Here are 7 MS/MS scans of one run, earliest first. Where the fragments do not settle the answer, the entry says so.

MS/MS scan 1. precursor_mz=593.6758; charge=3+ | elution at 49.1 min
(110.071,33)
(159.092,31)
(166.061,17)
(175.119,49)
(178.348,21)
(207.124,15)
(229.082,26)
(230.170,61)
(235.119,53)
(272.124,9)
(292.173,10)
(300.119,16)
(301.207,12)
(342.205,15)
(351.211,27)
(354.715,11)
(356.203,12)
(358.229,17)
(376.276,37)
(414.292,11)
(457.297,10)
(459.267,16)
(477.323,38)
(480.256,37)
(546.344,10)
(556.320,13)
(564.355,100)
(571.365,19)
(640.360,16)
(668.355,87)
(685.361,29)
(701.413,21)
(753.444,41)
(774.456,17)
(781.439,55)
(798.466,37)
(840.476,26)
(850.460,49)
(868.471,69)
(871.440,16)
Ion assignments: 110.071 [imm(H)], 207.124 [int(PH-CO)], 230.170 [cleaved tag], 235.119 [int(PH)], 342.205 [y4-H2O++], 351.211 [y4++], 358.229 [b2+], 376.276 [y1+], 457.297 [b3+], 477.323 [y2+], 546.344 [y3-H2O+], 564.355 [y3+], 640.360 [a6+], 668.355 [b6+], 701.413 [y4+], 753.444 [a7+], 781.439 [b7+], 798.466 [y5+], 840.476 [a8+], 850.460 [b8-H2O+], 868.471 [b8+]
Call: [+229.1629]-GAVD[-18.0106]GGLSIPHSTK[+229.1629] (high)
Molecular formula: C73[13C]8H133N19[15N]2O23 | Matched intensity: 69% | Backbone bonds with an ion: 10 of 13

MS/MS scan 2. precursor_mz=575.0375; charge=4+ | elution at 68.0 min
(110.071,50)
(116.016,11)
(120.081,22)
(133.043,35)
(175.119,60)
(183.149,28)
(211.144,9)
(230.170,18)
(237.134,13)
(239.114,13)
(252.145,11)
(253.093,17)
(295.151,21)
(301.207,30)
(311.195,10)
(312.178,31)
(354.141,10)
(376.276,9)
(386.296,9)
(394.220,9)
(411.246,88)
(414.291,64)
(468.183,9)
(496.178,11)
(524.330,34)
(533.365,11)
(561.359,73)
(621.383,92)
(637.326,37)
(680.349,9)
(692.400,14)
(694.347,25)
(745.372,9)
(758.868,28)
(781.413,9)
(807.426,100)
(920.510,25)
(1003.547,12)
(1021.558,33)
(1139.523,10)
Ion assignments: 110.071 [imm(H)], 120.081 [imm(F)], 133.043 [imm(C(cam))], 175.119 [y1+], 183.149 [int(PI-CO)], 211.144 [int(PI)], 230.170 [cleaved tag], 237.134 [int(VH)], 239.114 [int(TH)], 253.093 [int(HD)], 295.151 [y2-NH3+], 301.207 [b1+], 311.195 [y5++], 312.178 [y2+], 354.141 [int(THD)], 386.296 [a2+], 394.220 [y3-NH3+], 411.246 [y3+], 414.291 [b2+], 468.183 [int(THDN)], 496.178 [int(HDNE)], 524.330 [y4+], 533.365 [a3+], 561.359 [b3+], 621.383 [y5+], 637.326 [b9++], 692.400 [b4+], 694.347 [b10++], 758.868 [b11++], 781.413 [y6+], 807.426 [b5+], 920.510 [b6+], 1003.547 [b7-H2O+], 1021.558 [b7+], 1139.523 [y9+]
Call: [+229.1629]-ALFMDITHDNEC[+57.0215]PIVHR (very high)
Molecular formula: C97[13C]4H158N27[15N]O29S2 | Matched intensity: 96% | Backbone bonds with an ion: 16 of 16

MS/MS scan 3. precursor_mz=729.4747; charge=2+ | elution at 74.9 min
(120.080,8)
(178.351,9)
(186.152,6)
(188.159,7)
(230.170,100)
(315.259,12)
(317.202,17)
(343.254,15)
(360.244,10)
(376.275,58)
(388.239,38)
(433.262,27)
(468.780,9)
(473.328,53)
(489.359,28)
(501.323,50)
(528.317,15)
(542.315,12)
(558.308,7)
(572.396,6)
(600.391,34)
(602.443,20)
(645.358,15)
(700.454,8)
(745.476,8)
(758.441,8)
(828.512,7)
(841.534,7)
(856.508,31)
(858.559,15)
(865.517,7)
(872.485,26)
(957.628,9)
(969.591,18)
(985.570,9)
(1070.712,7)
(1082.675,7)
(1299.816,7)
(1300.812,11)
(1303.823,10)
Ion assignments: 230.170 [cleaved tag], 317.202 [b1+], 360.244 [a2+], 376.275 [y1+], 388.239 [b2+], 473.328 [a3+], 489.359 [y2+], 501.323 [b3+], 572.396 [a4+], 600.391 [b4+], 602.443 [y3+], 828.512 [a6+], 841.534 [y5-NH3+], 856.508 [b6+], 858.559 [y5+], 957.628 [y6+], 969.591 [b7+], 1070.712 [y7+], 1082.675 [b8+]
Call: [+229.1629]-SALVQQLIK[+229.1629] (very high)
Molecular formula: C61[13C]8H122N14[15N]2O17 | Matched intensity: 69% | Backbone bonds with an ion: 7 of 8

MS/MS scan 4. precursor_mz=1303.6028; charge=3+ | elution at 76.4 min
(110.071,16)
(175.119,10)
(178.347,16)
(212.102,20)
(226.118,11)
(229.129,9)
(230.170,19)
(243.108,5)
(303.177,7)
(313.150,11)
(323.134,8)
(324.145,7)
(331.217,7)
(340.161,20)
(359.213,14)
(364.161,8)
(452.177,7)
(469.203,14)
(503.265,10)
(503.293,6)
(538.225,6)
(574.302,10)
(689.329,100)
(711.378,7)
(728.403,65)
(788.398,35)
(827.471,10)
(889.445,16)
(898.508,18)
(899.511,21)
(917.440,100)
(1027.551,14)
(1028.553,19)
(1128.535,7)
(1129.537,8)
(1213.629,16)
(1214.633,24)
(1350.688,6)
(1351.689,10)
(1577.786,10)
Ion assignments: 110.071 [imm(H)], 175.119 [y1+], 212.102 [int(PN)], 226.118 [int(PQ)], 230.170 [cleaved tag], 303.177 [y3+], 313.150 [int(PQS)], 324.145 [int(HW)], 331.217 [a1+], 359.213 [b1+], 364.161 [int(PEH)], 503.265 [b3+], 503.293 [y5+], 574.302 [b4+], 689.329 [b5+], 711.378 [y7-NH3+], 728.403 [y7+], 788.398 [b6+], 827.471 [y8+], 889.445 [a7+], 898.508 [y9+], 917.440 [b7+], 1027.551 [y10+], 1128.535 [b9+], 1129.537 [b9+ isotope], 1213.629 [y11+], 1350.688 [y12+], 1351.689 [y12+ isotope]
Call: [+229.1629]-EGSADVEPNQ[+0.9840]ESLVAEAC[+57.0215]DTPEHWEAVPQSLAGR (very low); alternatively [+229.1629]-EGSADVEPN[+0.9840]QESLVAEAC[+57.0215]DTPEHWEAVPQSLAGR (very low); alternatively [+229.1629]-EGSADVEPNQESLVAEAC[+57.0215]DTPEHWEAVPQSLAGR with an M+1 precursor (very low)

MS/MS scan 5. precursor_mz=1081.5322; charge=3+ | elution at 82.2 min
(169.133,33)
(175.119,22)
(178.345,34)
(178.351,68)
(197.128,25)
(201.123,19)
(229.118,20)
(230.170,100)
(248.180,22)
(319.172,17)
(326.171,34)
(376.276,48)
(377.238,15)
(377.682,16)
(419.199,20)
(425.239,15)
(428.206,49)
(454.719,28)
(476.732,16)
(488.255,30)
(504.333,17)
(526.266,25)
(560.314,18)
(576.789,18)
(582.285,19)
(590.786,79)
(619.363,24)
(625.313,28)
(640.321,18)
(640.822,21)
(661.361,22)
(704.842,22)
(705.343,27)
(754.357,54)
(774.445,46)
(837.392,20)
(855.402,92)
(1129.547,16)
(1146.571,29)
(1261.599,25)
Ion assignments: 169.133 [int(PV-CO)], 175.119 [y1+], 197.128 [int(PV)], 201.123 [int(VE-CO)], 229.118 [int(VE)], 230.170 [cleaved tag], 319.172 [y3+], 326.171 [int(PVE)], 377.682 [b4++], 419.199 [b5-H2O++], 425.239 [int(PVEV)], 428.206 [b5++], 476.732 [b6++], 488.255 [b2+], 526.266 [b7++], 560.314 [y5+], 590.786 [b8++], 625.313 [b3+], 640.321 [b9++], 640.822 [b9++ isotope], 661.361 [y6+], 704.842 [b10++], 705.343 [b10++ isotope], 754.357 [b4+], 774.445 [y7+], 837.392 [b5-H2O+], 855.402 [b5+], 1129.547 [y10-NH3+], 1146.571 [y10+], 1261.599 [y11+]
Call: [+229.1629]-EEHETPVEVELMTQVDQEDITLQSGR with an M+1 precursor (very high)
Molecular formula: C133[13C]4H222N35[15N]O52S | Matched intensity: 77% | Backbone bonds with an ion: 16 of 25 | Taxon: Homo sapiens

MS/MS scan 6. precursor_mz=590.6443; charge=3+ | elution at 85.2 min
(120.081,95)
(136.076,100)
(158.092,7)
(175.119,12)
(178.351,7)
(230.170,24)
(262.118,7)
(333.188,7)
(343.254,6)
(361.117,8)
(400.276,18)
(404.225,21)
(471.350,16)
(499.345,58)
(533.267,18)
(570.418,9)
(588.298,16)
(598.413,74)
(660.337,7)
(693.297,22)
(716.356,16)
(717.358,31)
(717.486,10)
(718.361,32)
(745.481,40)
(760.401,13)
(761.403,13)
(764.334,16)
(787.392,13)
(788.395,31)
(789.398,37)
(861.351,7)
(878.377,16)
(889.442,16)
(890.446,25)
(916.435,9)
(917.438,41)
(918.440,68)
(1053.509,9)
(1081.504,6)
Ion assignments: 120.081 [imm(F)], 158.092 [y1-NH3+], 175.119 [y1+], 230.170 [cleaved tag], 262.118 [int(FN)], 333.188 [y3+], 343.254 [b1+], 361.117 [int(AC[+57.0215]E)], 400.276 [b2+], 404.225 [y4+], 471.350 [a3+], 499.345 [b3+], 533.267 [y5+], 570.418 [a4+], 598.413 [b4+], 693.297 [y6+], 717.486 [a5+], 745.481 [b5+], 764.334 [y7+], 861.351 [y8-NH3+], 878.377 [y8+]
Call: [+229.1629]-LGVVFFNAC[+57.0215]EAASR (very high)
Molecular formula: C76[13C]4H125N20[15N]O22S | Matched intensity: 50% | Backbone bonds with an ion: 12 of 13 | Taxon: Homo sapiens

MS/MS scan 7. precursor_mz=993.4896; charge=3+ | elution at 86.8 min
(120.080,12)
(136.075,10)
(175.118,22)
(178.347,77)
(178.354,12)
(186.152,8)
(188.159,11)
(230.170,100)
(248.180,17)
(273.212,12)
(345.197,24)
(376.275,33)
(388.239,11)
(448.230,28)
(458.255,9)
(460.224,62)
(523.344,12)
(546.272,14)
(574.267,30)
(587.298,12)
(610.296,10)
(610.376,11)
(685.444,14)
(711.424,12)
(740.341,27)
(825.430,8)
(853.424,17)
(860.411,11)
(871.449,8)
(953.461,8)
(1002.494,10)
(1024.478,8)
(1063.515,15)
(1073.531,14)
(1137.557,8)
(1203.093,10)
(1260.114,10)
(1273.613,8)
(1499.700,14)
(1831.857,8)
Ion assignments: 120.080 [imm(F)], 230.170 [cleaved tag], 345.197 [b1+], 376.275 [y1+], 460.224 [b2+], 523.344 [y2+], 546.272 [a3+], 574.267 [b3+], 610.376 [y3+], 711.424 [y4+], 740.341 [b5+], 825.430 [a6+], 853.424 [b6+], 871.449 [y5+], 953.461 [b15++], 1002.494 [y6+], 1063.515 [y16++], 1073.531 [y7+], 1203.093 [y19++], 1260.114 [y20++], 1273.613 [y9+], 1499.700 [y11+]
Call: [+229.1629]-DDNPS[-18.0106]LPPFERPEAEAMC[+57.0215]TSFK[+229.1629] (high)
Molecular formula: C125[13C]8H202N30[15N]2O41S2 | Matched intensity: 62% | Backbone bonds with an ion: 14 of 21 | Taxon: Mus musculus

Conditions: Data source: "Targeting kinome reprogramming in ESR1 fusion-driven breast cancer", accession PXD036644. Organisms in this study: Homo sapiens and Mus musculus. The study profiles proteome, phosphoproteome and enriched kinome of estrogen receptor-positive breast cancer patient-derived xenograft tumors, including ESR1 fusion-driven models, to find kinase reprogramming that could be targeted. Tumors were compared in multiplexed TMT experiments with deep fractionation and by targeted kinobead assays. Conditions of this sample: material: patient-derived xenograft tumor; clinical group: ER-positive breast cancer; fraction: 04. Digestion protease: trypsin. Note that the data were acquired on LTQ Orbitrap with HCD fragmentation.